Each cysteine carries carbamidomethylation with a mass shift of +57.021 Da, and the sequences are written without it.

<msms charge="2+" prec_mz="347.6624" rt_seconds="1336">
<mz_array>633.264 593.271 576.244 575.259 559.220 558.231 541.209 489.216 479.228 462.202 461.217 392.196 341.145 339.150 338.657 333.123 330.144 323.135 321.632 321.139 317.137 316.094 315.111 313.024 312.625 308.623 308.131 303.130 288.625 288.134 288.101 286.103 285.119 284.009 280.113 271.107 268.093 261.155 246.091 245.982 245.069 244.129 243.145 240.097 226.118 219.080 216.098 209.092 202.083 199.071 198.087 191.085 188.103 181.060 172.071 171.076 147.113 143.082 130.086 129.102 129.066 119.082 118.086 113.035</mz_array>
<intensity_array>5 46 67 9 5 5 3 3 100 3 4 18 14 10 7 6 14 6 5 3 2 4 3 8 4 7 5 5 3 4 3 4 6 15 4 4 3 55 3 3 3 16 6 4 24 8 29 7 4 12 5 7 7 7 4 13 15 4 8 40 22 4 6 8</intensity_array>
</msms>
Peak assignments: {"147.113": "y1 +K", "261.155": "y2 +N", "392.196": "y3 +M", "479.228": "y4 +S", "593.271": "y5 +N", "216.098": "b2 +TN", "303.130": "b3 +S", "129.102": "y1-H2O", "130.086": "y1-NH3", "243.145": "y2-H2O", "244.129": "y2-NH3", "461.217": "y4-H2O", "462.202": "y4-NH3", "575.259": "y5-H2O", "576.244": "y5-NH3", "288.134": "y5-H2O^2", "288.625": "y5-NH3^2", "198.087": "b2-H2O", "199.071": "b2-NH3", "285.119": "b3-H2O", "286.103": "b3-NH3", "188.103": "a2", "338.657": "p-H2O^2", "339.150": "p-NH3^2", "191.085": "int SM-CO", "202.083": "int NS", "219.080": "int SM", "246.091": "int MN", "315.111": "int NSM-H2O", "333.123": "int NSM"}
Top hit: TNSMNK (prob. 99%)
Modifications: none; Monoisotopic mass: 693.3116 Da; Precursor error: -1.9 ppm

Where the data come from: Source organism: Homo sapiens. Digestion: trypsin. Ion dissociation was performed by HCD.